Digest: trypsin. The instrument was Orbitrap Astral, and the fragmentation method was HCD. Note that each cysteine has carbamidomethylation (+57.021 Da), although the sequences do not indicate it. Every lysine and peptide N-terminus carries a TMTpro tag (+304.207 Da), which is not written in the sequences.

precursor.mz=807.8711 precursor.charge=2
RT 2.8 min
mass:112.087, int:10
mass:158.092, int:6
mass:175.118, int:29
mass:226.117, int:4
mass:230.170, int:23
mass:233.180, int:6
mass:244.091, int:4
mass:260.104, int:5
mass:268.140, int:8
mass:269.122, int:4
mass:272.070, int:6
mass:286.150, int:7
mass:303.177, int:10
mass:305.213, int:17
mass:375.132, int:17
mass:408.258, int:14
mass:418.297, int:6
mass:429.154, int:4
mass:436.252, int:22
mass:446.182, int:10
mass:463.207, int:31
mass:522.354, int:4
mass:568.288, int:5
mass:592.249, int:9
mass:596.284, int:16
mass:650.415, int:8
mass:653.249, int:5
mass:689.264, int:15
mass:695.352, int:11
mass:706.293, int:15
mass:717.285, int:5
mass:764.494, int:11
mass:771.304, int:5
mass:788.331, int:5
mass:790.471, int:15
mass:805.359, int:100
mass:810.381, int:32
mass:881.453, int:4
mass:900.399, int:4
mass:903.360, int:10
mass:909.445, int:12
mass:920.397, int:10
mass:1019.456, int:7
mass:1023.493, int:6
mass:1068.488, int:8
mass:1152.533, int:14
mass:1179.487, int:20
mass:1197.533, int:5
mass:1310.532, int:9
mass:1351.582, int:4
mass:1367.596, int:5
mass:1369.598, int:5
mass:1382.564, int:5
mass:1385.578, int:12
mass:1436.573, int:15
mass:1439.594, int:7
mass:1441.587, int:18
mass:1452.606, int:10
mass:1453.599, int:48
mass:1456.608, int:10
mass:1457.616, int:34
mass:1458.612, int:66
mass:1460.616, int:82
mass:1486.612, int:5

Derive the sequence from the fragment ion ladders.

The neutral mass is 1613.728 Da for the 2+ precursor at m/z 807.8711.

y ladder as read from the C-terminus, with water plus a proton (19.018) as the base:
y1 175.118: +156.100 = R
y2 303.177: +128.059 = Q
y3 463.207: +160.030 = C(+57.02)
y4 592.249: +129.042 = E
y5 706.293: +114.044 = N
y6 805.359: +99.066 = V
y8 1019.456: +214.097 = a gap consistent with D + V
y9 1179.487: +160.031 = C(+57.02)
Going from the last y ion to the whole peptide (MH+): 435.25 = M with the terminal +304.21

Here is the b series, read from the N-terminus and starting from a proton (1.007):
b1 436.252: +435.245 = M with the terminal +304.21
b2 596.284: +160.032 = C(+57.02)
b3 695.352: +99.068 = V
b4 810.381: +115.029 = D
b5 909.445: +99.064 = V
b6 1023.493: +114.048 = N
b7 1152.533: +129.040 = E
Last b ion to MH+ minus water: 444.19 = a gap, not read here

We match the spectrum to MCVDVNECQR, calculated mass 1613.728 Da.

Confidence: firm, 99%
Annotated peaks: y1 at 175.118, y2 at 303.177, y3 at 463.207, y4 at 592.249, y5 at 706.293, y6 at 805.359, y8 at 1019.456, y9 at 1179.487, b1 at 436.252, b2 at 596.284, b3 at 695.352, b4 at 810.381, b5 at 909.445, b6 at 1023.493, b7 at 1152.533, y1-17 at 158.092, y2-17 at 286.150, y3-17 at 446.182, y5-17 at 689.264, y6-17 at 788.331, y7-17 at 903.360, a1 at 408.258, a2 at 568.288, a5 at 881.453, internal NE at 244.091, internal CV at 260.104, internal CVD at 375.132, imm R-17 at 112.087, tag ion at 305.213